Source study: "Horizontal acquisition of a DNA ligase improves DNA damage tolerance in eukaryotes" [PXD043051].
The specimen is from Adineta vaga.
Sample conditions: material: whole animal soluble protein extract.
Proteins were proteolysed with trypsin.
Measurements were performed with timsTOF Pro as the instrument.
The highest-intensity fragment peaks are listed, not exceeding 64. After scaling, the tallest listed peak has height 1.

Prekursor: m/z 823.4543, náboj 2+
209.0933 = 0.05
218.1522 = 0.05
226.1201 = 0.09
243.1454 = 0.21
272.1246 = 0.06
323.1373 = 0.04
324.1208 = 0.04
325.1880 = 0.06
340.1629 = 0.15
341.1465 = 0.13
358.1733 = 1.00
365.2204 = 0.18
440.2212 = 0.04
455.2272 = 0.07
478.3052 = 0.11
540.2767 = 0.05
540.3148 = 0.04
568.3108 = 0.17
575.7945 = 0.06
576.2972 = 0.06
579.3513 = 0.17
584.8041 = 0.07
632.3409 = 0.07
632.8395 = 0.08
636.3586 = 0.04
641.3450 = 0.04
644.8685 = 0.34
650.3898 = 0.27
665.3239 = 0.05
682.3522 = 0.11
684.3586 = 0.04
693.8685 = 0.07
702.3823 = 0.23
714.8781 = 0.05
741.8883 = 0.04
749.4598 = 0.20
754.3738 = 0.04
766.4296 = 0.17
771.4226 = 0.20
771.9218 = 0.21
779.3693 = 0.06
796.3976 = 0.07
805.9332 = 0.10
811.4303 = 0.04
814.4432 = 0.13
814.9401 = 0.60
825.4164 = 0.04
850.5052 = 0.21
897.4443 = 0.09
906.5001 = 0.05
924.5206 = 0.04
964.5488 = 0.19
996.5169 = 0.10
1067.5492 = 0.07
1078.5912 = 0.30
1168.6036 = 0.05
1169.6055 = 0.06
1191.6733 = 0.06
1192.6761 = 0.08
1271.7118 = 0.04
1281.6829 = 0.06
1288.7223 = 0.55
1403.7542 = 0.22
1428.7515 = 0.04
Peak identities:
218.1522,y2 +AK
365.2204,y3 +F
478.3052,y4 +L
579.3513,y5 +T
650.3898,y6 +A
749.4598,y7 +V
850.5052,y8 +T
964.5488,y9 +N
1078.5912,y10 +N
1191.6733,y11 +I
1288.7223,y12 +P
644.8685,y12^2+
1403.7542,y13 +D
702.3823,y13^2+
766.4296,y14^2+ +K
243.1454,b2 +NK
358.1733,b3 +D
455.2272,b4 +P
568.3108,b5 +I
682.3522,b6 +N
796.3976,b7 +N
897.4443,b8 +T
996.5169,b9 +V
1067.5492,b10 +A
1168.6036,b11 +T
584.8041,b11^2+
1281.6829,b12 +L
641.3450,b12^2+
1428.7515,b13 +F
714.8781,b13^2+
1271.7118,y12-NH3
636.3586,y12-NH3^2+
693.8685,y13-NH3^2+
226.1201,b2-NH3
340.1629,b3-H2O
341.1465,b3-NH3
665.3239,b6-NH3
779.3693,b7-NH3
440.2212,b8-H2O^2+
575.7945,b11-H2O^2+
632.3409,b12-H2O^2+
741.8883,b14-NH3^2+
540.3148,a5
814.4432,prec-H2O^2+
814.9401,prec-NH3^2+
325.1880,internal-PIN
540.2767,internal-PINNT
576.2972,b11-H2O^2+ isotope
632.8395,b12-H2O^2+ isotope
1169.6055,b11 isotope
1192.6761,y11 isotope
Peptide: NKDPINNTVATLFAK
Certainty: firm, 99%
Calculated monoisotopic mass: 1644.8835 Da
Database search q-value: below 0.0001